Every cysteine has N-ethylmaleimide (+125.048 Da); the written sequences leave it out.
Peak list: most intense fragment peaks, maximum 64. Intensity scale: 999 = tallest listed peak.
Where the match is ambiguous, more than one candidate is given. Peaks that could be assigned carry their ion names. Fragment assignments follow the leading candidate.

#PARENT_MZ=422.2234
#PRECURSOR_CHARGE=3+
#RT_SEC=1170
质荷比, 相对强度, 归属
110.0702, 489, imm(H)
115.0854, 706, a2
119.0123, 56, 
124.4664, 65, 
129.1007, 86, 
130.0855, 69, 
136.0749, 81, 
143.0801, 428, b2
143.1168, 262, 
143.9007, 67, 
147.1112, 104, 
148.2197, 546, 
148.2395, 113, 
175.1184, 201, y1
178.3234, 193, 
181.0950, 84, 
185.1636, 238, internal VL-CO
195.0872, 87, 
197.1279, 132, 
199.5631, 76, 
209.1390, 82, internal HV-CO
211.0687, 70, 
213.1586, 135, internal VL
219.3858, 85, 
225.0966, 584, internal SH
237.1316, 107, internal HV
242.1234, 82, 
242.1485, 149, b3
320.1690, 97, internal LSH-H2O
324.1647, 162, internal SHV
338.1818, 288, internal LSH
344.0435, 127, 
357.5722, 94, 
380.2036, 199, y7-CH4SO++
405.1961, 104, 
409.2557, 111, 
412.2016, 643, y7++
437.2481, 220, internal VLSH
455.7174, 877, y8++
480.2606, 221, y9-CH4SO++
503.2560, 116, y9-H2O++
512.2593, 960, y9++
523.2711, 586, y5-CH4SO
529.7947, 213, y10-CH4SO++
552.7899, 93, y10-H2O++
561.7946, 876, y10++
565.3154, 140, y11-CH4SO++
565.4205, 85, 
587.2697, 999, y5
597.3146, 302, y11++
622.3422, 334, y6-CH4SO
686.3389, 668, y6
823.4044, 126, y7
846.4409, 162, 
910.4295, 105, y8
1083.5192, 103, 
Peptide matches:
#1 AAVLSHVGAM(ox)HR, 99%
PTMs: oxidation on M10
Molecular formula: C53H89N19O15S
Theoretical neutral mass: 1263.6506 Da
Intensity explained: 79%
Backbone bonds with an ion: 8 of 11
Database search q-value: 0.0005

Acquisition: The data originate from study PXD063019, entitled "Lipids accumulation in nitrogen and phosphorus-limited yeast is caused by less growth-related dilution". Species listed for the study: Yarrowia lipolytica and Rhodotorula toruloides. Experimental condition: strain: IFO0880; material: cells; method: label-free data-dependent acquisition, Orbitrap Fusion Lumos. Proteolytic enzyme: trypsin. The spectra were recorded with HCD fragmentation.